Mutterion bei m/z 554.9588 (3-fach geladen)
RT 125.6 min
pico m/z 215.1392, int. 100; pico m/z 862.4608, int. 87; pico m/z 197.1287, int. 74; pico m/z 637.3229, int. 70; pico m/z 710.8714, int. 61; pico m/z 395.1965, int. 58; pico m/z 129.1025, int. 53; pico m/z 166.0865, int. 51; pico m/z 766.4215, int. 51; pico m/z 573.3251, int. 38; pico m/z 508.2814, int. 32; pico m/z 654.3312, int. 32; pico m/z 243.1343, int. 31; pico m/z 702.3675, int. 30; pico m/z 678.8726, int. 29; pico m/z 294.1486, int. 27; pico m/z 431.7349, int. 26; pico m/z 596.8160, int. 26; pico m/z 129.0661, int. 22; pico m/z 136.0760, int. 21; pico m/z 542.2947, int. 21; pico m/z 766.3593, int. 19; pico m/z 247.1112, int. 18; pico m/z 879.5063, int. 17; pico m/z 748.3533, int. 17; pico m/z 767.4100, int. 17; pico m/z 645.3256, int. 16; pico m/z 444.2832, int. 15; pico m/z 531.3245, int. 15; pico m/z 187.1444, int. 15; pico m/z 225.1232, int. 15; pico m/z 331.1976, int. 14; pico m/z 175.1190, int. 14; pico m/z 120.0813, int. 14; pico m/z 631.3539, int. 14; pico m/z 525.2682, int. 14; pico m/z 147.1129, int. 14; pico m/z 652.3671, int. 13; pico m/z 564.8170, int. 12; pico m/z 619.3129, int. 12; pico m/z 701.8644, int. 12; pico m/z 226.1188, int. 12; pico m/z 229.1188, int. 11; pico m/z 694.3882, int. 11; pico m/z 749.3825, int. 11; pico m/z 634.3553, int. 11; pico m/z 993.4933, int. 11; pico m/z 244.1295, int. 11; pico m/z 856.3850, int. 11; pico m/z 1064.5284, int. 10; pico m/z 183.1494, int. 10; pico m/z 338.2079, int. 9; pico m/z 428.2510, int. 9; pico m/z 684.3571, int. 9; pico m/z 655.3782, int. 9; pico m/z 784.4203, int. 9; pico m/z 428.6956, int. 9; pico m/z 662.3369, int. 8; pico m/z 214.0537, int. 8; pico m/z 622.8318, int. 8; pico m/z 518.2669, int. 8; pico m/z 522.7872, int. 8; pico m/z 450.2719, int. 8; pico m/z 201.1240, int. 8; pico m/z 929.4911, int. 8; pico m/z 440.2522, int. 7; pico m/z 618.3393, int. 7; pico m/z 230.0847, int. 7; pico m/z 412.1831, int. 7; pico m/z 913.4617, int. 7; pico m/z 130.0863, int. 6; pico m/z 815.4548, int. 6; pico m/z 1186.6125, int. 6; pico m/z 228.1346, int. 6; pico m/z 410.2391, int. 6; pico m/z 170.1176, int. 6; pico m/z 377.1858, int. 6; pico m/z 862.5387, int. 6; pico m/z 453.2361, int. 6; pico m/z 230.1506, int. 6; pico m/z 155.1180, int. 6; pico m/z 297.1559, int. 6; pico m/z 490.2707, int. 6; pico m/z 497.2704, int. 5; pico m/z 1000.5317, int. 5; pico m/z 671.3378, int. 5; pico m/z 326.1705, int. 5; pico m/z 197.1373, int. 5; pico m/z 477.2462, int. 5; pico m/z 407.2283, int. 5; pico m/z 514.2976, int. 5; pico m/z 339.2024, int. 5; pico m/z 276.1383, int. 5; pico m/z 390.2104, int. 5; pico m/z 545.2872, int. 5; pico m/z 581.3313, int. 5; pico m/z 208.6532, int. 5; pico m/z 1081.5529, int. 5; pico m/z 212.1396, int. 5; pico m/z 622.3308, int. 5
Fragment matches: 147.11 = y1 | 294.15 = y2 | 395.20 = y3 | 508.28 = y4 | 637.32 = y5 | 766.36 = y6 | 993.49 = y8 | 1064.53 = y9 | 596.82 = y10^2+ | 654.33 = y11^2+ | 710.87 = y12^2+ | 767.41 = y13^2+ | 243.13 = b2 | 784.42 = b7 | 129.10 = y1-18 | 130.09 = y1-17 | 230.15 = y2-64 | 276.14 = y2-18 | 331.20 = y3-64 | 377.19 = y3-18 | 444.28 = y4-64 | 490.27 = y4-18 | 573.33 = y5-64 | 619.31 = y5-18 | 702.37 = y6-64 | 748.35 = y6-18 | 815.45 = y7-64 | 929.49 = y8-64 | 1000.53 = y9-64 | 564.82 = y10-64^2+ | 622.33 = y11-64^2+ | 645.33 = y11-18^2+ | 678.87 = y12-64^2+ | 701.86 = y12-18^2+ | 225.12 = b2-18 | 338.21 = b3-18 | 453.24 = b4-18 | 581.33 = b5-18 | 652.37 = b6-18 | 440.25 = b8-18^2+ | 215.14 = a2 | 201.12 = int LD-28 | 228.13 = int NL | 229.12 = int LD | 244.13 = int DK | 428.25 = int LDKA
Top hit: EILDKANLEEITM(ox)K (99%)
PTMs: oxidation on M13
Chemical formula: C71H123N17O26S
Theoretical neutral mass: 1661.8546 Da
Share of listed intensity explained: 55%
Bonds covered: 13 of 13
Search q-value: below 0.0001
Measured neutral mass: 1661.855 Da
Residues whose order the peaks leave open: none

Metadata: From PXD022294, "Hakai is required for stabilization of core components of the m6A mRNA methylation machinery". Species: Drosophila melanogaster. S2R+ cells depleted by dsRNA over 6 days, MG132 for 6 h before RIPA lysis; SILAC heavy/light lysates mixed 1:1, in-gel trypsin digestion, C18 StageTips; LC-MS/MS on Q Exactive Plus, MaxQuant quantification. Sample conditions: strain: S2R+; material: cells; genotype: control knockdown (lacZ dsRNA). Proteins were subjected to digestion with trypsin. Measured on Q Exactive Plus (HCD).